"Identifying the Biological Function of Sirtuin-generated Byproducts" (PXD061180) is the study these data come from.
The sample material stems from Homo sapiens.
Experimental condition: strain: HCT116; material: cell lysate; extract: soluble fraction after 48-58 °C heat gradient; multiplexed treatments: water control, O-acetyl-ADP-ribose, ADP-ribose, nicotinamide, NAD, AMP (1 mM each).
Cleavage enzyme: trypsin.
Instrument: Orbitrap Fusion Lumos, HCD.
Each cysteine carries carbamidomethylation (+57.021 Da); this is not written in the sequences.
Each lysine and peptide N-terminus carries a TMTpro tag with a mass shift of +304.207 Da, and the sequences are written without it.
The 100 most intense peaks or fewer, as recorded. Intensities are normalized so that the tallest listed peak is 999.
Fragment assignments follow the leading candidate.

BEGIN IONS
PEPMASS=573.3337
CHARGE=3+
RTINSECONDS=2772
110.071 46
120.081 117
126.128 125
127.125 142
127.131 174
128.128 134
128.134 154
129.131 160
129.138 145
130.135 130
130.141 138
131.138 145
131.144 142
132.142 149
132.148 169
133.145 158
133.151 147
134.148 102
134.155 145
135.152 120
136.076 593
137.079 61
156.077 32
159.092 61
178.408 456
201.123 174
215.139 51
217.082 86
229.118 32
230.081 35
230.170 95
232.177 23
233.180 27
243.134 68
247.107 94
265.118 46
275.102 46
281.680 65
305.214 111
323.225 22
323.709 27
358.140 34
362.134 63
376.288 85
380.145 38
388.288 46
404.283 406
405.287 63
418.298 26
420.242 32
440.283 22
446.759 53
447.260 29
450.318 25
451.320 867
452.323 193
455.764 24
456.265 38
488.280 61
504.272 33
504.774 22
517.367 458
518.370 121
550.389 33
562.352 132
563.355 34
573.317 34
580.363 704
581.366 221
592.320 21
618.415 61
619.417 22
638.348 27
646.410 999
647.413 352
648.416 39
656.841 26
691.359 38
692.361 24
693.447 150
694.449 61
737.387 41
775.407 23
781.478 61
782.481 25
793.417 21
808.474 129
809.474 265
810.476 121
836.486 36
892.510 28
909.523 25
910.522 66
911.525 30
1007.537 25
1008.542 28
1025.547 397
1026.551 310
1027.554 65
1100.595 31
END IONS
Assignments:
m/z 451.320: y1 +K
m/z 580.363: y2 +E
m/z 693.447: y3 +L
m/z 808.474: y4 +D
m/z 909.523: y5 +T
m/z 404.283: b1 +V
m/z 517.367: b2 +I
m/z 646.410: b3 +E
m/z 809.474: b4 +Y
m/z 910.522: b5 +T
m/z 1025.547: b6 +D
m/z 562.352: y2-H2O
m/z 281.680: y2-H2O^2
m/z 892.510: b5-H2O
m/z 1007.537: b6-H2O
m/z 376.288: a1
m/z 618.415: a3
m/z 781.478: a4
m/z 201.123: internal DL-CO
m/z 215.139: internal IE-CO
m/z 217.082: internal TD
m/z 229.118: internal DL
m/z 243.134: internal IE
m/z 247.107: internal YT-H2O
m/z 265.118: internal YT
m/z 362.134: internal YTD-H2O
m/z 380.145: internal YTD
m/z 136.076: Imm-Y
m/z 305.214: whole tag
m/z 126.128: reporter ion
m/z 127.125: reporter ion
m/z 127.131: reporter ion
m/z 128.128: reporter ion
m/z 128.134: reporter ion
m/z 129.131: reporter ion
m/z 129.138: reporter ion
m/z 130.135: reporter ion
m/z 130.141: reporter ion
m/z 131.138: reporter ion
m/z 131.144: reporter ion
m/z 132.142: reporter ion
m/z 132.148: reporter ion
m/z 133.145: reporter ion
m/z 133.151: reporter ion
m/z 134.148: reporter ion
m/z 134.155: reporter ion
m/z 135.152: reporter ion
m/z 137.079: Imm-Y M+1
m/z 405.287: b1 M+1
m/z 452.323: y1 M+1
m/z 518.370: b2 M+1
m/z 563.355: y2-H2O M+1
m/z 581.366: y2 M+1
m/z 619.417: a3 M+1
m/z 647.413: b3 M+1
m/z 648.416: b3 M+2
m/z 694.449: y3 M+1
m/z 782.481: a4 M+1
m/z 810.476: b4 M+1
m/z 911.525: b5 M+1
m/z 1008.542: b6-H2O M+1
m/z 1026.551: b6 M+1
m/z 1027.554: b6 M+2
Likeliest peptide: VIEYTDLEK (confident, 99%)
Chemical formula: C66[13C]14H130N12[15N]4O24
Calculated monoisotopic mass: 1716.9795 Da
Share of listed intensity explained: 86%
Backbone bonds with an ion: 8 of 8
Organism: Homo sapiens